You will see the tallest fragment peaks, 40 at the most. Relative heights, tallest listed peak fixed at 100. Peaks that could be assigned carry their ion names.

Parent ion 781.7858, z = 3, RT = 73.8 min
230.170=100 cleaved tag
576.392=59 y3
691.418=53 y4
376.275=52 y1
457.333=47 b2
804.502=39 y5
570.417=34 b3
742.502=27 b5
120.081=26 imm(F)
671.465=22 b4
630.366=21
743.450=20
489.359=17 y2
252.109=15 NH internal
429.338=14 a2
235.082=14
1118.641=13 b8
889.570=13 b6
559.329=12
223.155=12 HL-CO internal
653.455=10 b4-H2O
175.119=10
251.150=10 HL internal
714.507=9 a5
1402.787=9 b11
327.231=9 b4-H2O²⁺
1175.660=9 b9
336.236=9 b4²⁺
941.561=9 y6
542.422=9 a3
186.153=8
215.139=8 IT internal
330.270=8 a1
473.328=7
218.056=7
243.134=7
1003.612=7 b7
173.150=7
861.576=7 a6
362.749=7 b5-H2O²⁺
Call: K(tmt)VITAFNDGLNHLDSLK(tmt) 0.95
Chemical formula: C100[13C]8H177N25[15N]2O30 | Precursor error: -0.3 ppm | Cleavages seen: 14 of 16 | Precursor neutral mass: 2342.336 Da | Stretches of unproven order: K1-V2, L10-N11

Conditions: Organism(s): Mus musculus. Proteolytic enzyme: trypsin. What were the spectra measured on? Q Exactive HF.